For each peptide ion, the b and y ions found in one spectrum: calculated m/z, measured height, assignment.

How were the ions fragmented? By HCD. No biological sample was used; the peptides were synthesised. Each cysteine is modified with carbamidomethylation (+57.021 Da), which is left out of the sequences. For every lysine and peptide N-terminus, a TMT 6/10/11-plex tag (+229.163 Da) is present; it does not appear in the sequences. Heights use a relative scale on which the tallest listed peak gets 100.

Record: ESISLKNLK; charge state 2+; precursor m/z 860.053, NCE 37
359.213 27 b(1)
376.276 100 y(1)
446.245 46 b(2)
489.360 37 y(2)
559.329 34 b(3)
580.892 18 y(6)(2+)
603.403 37 y(3)
615.877 20 b(7)(2+)
646.361 25 b(4)
672.419 20 b(8)(2+)
680.950 34 y(8)(2+)
759.445 20 b(5)
960.661 17 y(4)
1116.703 22 b(6)
1160.777 31 y(6)
1230.746 20 b(7)
1360.893 19 y(8)

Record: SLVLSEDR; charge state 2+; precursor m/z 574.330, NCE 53
175.119 100 y(1)
290.146 27 y(2)
317.202 64 b(1)
419.188 1 y(3)
430.286 51 b(2)
506.221 3 y(4)
529.355 24 b(3)
619.305 2 y(5)
642.439 4 b(4)
718.373 1 y(6)

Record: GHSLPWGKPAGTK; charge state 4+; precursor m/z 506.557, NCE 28
212.629 3 b(2)(2+)
256.145 19 b(3)(2+)
312.687 12 b(4)(2+)
351.721 11 y(5)(2+)
361.213 2 b(5)(2+)
376.276 2 y(1)
424.251 6 b(2)
434.936 3 y(8)(3+)
441.264 5 b(8)(3+)
454.253 1 b(6)(2+)
467.287 100 y(9)(3+)
477.323 1 y(2)
482.764 2 b(7)(2+)
497.294 1 b(10)(3+)
504.982 2 y(10)(3+)
511.283 21 b(3)
530.350 4 y(6)(2+)
534.345 7 y(3)
558.861 30 y(7)(2+)
605.382 3 y(4)
624.367 44 b(4)
651.900 18 y(8)(2+)
661.393 7 b(8)(2+)
700.427 60 y(9)(2+)
702.435 19 y(5)

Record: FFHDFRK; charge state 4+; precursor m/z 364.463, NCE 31
266.692 2 y(2)(2+)
311.182 12 y(5)(3+)
331.187 8 b(3)(2+)
340.226 100 y(3)(2+)
360.205 2 y(6)(3+)
360.526 2 b(6)(3+)
376.276 14 y(1)
377.239 66 b(1)
388.700 19 b(4)(2+)
397.740 48 y(4)(2+)
466.269 33 y(5)(2+)
524.307 59 b(2)
539.803 9 y(6)(2+)
776.393 3 b(4)

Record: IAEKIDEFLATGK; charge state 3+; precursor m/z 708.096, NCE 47
343.254 51 b(1)
376.276 23 y(1)
414.291 34 b(2)
433.297 47 y(2)
450.800 17 b(4)(2+)
507.342 9 b(5)(2+)
534.345 49 y(3)
543.334 39 b(3)
564.855 100 b(6)(2+)
605.382 48 y(4)
629.376 51 b(7)(2+)
702.911 23 b(8)(2+)
718.466 20 y(5)
759.453 6 b(9)(2+)
790.477 2 y(10)(2+)
794.971 4 b(10)(2+)
865.534 10 y(6)
890.516 4 y(12)(2+)
900.592 9 b(4)
994.577 12 y(7)
1013.676 3 b(5)
1109.604 7 y(8)
1128.703 12 b(6)
1222.688 7 y(9)
1257.745 7 b(7)
1404.814 3 b(8)

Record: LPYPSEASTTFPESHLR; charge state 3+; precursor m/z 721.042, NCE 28
175.119 3 y(1)
288.203 4 y(2)
343.254 10 b(1)
369.698 26 y(6)(2+)
425.262 3 y(3)
443.233 8 y(7)(2+)
512.294 6 y(4)
544.280 3 y(9)(2+)
587.796 2 y(10)(2+)
603.370 55 b(3)
623.315 3 y(11)(2+)
641.337 5 y(5)
738.389 100 y(6)
787.455 9 b(5)
885.458 29 y(7)
916.498 16 b(6)
986.505 16 y(8)
987.535 26 b(7)
1074.567 3 b(8)
1087.553 9 y(9)
1174.585 9 y(10)
1175.615 10 b(9)
1245.622 4 y(11)
1276.662 2 b(10)

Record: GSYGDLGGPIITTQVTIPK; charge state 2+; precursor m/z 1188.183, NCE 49
287.192 17 b(1)
374.224 18 b(2)
376.276 19 y(1)
473.328 36 y(2)
537.287 9 b(3)
594.308 11 b(4)
709.335 100 b(5)
822.419 12 b(6)
879.441 23 b(7)
936.462 56 b(8)
1033.515 6 b(9)
1146.599 6 b(10)
1259.683 1 b(11)

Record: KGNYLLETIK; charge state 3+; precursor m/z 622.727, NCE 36
376.276 51 y(1)
379.750 25 b(3)(2+)
461.282 65 b(4)(2+)
489.360 23 y(2)
517.824 100 b(5)(2+)
574.366 52 b(6)(2+)
587.428 3 b(1)
590.407 37 y(3)
638.887 49 b(7)(2+)
689.411 27 b(8)(2+)
719.450 47 y(4)
758.492 4 b(3)
832.534 44 y(5)
921.556 7 b(4)
945.618 11 y(6)
1034.640 9 b(5)
1108.682 4 y(7)
1276.767 7 b(7)
1279.746 5 y(9)
1377.814 4 b(8)

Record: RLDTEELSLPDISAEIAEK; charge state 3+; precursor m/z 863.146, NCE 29
307.695 11 b(3)(2+)
358.219 1 b(4)(2+)
376.276 41 y(1)
422.740 4 b(5)(2+)
487.261 15 b(6)(2+)
505.318 46 y(2)
543.803 18 b(7)(2+)
545.321 1 y(8)(2+)
576.355 100 y(3)
587.319 59 b(8)(2+)
614.382 8 b(3)
643.861 48 b(9)(2+)
651.361 17 y(10)(2+)
689.440 55 y(4)
692.388 5 b(10)(2+)
707.903 2 y(11)(2+)
749.901 88 b(11)(2+)
751.419 4 y(12)(2+)
806.443 27 b(12)(2+)
818.482 41 y(5)
844.473 6 b(5)
849.959 25 b(13)(2+)
885.478 12 b(14)(2+)
889.519 35 y(6)
937.004 2 y(15)(2+)
949.999 54 b(15)(2+)
973.515 9 b(6)
976.551 58 y(7)
1006.541 15 b(16)(2+)
1042.060 5 b(17)(2+)
1086.599 9 b(7)
1089.635 15 y(8)
1106.581 3 b(18)(2+)
1173.631 26 b(8)
1204.662 9 y(9)
1286.715 47 b(9)
1301.715 55 y(10)
1414.799 2 y(11)
1498.795 11 b(11)
1501.831 3 y(12)
1611.879 2 b(12)
1698.911 1 b(13)
1769.948 1 b(14)
1898.991 2 b(15)

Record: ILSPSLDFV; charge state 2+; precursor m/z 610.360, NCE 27
118.086 3 y(1)
265.155 34 y(2)
343.254 3 b(1)
380.182 2 y(3)
456.338 8 b(2)
493.266 2 y(4)
543.370 34 b(3)
677.350 2 y(6)
727.455 27 b(5)
840.539 18 b(6)
955.566 100 b(7)
1102.635 4 b(8)

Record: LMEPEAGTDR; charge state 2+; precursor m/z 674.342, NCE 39
175.119 100 y(1)
290.146 6 y(2)
343.254 60 b(1)
373.177 2 y(7)(2+)
391.194 2 y(3)
448.215 8 y(4)
474.295 38 b(2)
519.252 50 y(5)
603.337 79 b(3)
648.295 3 y(6)
700.390 5 b(4)
745.348 68 y(7)
829.433 31 b(5)
874.390 9 y(8)
900.470 9 b(6)
957.491 7 b(7)
1005.431 26 y(9)
1058.539 2 b(8)
1173.566 15 b(9)

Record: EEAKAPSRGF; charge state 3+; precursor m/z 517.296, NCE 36
166.086 21 y(1)
223.108 19 y(2)
359.213 21 b(1)
379.209 4 y(3)
458.779 63 b(4)(2+)
466.241 3 y(4)
488.255 31 b(2)
494.297 100 b(5)(2+)
496.298 6 y(7)(2+)
531.817 29 y(8)(2+)
542.824 4 b(6)(2+)
559.292 8 b(3)
563.294 22 y(5)
586.340 33 b(7)(2+)
596.338 23 y(9)(2+)
634.331 14 y(6)
987.588 1 b(5)

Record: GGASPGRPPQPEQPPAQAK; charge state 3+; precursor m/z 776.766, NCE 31
376.276 25 y(1)
406.732 25 b(7)(2+)
420.761 75 y(6)(2+)
502.282 25 b(4)
567.815 25 b(10)(2+)
680.862 100 b(12)(2+)
743.461 25 y(5)
744.891 100 b(13)(2+)
758.920 50 y(12)(2+)
840.514 100 y(6)
914.007 50 y(15)(2+)
941.492 25 b(17)(2+)
957.523 25 y(16)(2+)
968.573 25 y(7)
977.011 25 b(18)(2+)
1194.668 25 y(9)